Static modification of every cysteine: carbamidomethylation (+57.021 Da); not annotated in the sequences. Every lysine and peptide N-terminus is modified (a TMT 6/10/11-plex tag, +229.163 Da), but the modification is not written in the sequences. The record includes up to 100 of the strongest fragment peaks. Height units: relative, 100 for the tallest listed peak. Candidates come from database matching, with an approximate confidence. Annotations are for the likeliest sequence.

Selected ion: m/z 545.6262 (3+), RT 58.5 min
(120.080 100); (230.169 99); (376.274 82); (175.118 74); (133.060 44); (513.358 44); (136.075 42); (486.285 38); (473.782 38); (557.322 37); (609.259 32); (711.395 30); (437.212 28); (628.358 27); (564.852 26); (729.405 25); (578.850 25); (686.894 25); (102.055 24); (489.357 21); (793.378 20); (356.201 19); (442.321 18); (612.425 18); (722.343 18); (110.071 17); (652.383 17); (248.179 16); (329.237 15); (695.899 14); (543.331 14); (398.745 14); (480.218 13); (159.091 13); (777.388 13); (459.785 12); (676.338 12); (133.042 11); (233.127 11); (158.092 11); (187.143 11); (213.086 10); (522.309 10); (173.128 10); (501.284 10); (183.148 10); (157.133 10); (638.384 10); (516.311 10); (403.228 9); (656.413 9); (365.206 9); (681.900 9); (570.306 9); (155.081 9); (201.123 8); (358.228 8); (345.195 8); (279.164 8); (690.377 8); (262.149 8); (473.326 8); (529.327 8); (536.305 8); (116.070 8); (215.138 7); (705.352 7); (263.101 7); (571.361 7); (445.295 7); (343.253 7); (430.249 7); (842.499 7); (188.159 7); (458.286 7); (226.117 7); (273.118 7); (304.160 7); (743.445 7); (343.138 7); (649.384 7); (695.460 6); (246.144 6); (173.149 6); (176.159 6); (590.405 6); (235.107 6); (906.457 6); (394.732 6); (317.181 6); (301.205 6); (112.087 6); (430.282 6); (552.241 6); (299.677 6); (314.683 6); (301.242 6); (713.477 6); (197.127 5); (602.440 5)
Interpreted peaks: 120.08 imm F; 230.17 tag ion; 175.12 y1; 486.29 b3; 557.32 b4; 609.26 y5; 711.40 b6-H2O; 437.21 y3; 628.36 b5; 729.41 b6; 793.38 y7; 722.34 y6; 158.09 y1-NH3; 358.23 b2; 529.33 a4; 458.29 a3; 273.12 y2-NH3; 906.46 y8; 301.21 b1; 112.09 imm R-NH3; 552.24 y4
Suggested sequence: AGQAATLALGDFDR (prob. 99%)
PTMs: only the fixed ones; Formula: C68[13C]4H116N19[15N]O23; Calculated monoisotopic mass: 1633.8627 Da; Backbone bonds with an ion: 12 of 13; Protein match: GTP-binding protein 2 (Gtpbp2, Q3UJK4); Residues: 471-484; Protein's organism: Mus musculus; Measured neutral mass: 1633.857 Da; Residues whose order the peaks leave open: F12-D13

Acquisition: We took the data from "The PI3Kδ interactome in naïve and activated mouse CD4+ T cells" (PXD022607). The sample derives from Mus musculus. Sample details: material: CD4+ T cell blasts; extract: streptavidin affinity purification; mixed: p110δ-AviTag vs control pull-down, unstimulated vs TCR-stimulated. The protease used was trypsin. Data were collected with HCD fragmentation on Q Exactive Plus.